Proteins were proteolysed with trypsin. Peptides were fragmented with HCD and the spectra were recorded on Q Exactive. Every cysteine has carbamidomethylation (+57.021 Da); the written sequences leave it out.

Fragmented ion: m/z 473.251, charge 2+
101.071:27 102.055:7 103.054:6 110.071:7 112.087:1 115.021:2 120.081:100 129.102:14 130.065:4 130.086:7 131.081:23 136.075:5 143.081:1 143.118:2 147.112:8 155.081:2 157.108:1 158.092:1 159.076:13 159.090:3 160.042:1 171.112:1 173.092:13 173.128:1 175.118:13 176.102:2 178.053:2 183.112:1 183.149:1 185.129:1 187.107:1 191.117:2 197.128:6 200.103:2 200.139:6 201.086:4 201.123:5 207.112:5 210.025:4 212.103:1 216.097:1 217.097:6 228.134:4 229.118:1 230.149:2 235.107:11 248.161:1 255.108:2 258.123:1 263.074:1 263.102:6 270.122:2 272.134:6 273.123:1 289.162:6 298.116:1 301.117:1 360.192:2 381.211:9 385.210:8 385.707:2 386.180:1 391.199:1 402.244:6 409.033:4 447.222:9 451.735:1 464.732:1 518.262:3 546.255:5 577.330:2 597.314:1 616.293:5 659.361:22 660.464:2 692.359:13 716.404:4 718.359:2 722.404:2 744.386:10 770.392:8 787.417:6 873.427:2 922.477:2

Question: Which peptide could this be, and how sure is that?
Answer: SAQWAINR, 95%

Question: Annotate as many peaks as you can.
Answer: 101.07 is immonium Q, 131.08 is a2, 659.36 is y5, 159.08 is b2, 175.12 is y1, 770.39 is y6-NH3, 289.16 is y2, 787.42 is y6, 402.24 is y3, 272.13 is y2-NH3, 159.09 is immonium W, 386.18 is int(AQW), 157.11 is y1-H2O, 464.73 is prec-NH3^2, 112.09 is immonium R-NH3, 158.09 is y1-NH3

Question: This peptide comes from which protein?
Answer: Serine protease 56 (PRSS56, P0CW18), residues 48 to 55.